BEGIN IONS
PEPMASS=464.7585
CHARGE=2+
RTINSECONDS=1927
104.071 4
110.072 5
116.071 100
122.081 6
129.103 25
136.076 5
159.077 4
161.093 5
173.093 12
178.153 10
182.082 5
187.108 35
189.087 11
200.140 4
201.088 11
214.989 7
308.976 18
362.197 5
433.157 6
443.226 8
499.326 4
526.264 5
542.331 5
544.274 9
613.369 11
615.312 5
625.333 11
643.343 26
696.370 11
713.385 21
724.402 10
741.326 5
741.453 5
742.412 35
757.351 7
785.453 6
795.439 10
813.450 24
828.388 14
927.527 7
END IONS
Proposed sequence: AENKTVVAP, almost certain
Precursor neutral mass: 927.502 Da
Peak identities: 116.071 -> y1; 173.093 -> a2; 187.108 -> y2; 201.088 -> b2; 443.226 -> b4; 526.264 -> b5-H2O; 544.274 -> b5; 625.333 -> b6-H2O; 643.343 -> b6; 724.402 -> b7-H2O; 742.412 -> b7; 785.453 -> a8; 795.439 -> b8-H2O; 813.450 -> b8

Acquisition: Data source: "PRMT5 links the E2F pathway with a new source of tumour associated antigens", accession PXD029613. Material from Homo sapiens was analysed. Experimental condition: strain: HCT116; material: colon cancer cells. Digestion: none; peptides measured without protease treatment. For these measurements the instrument was Orbitrap Fusion Lumos.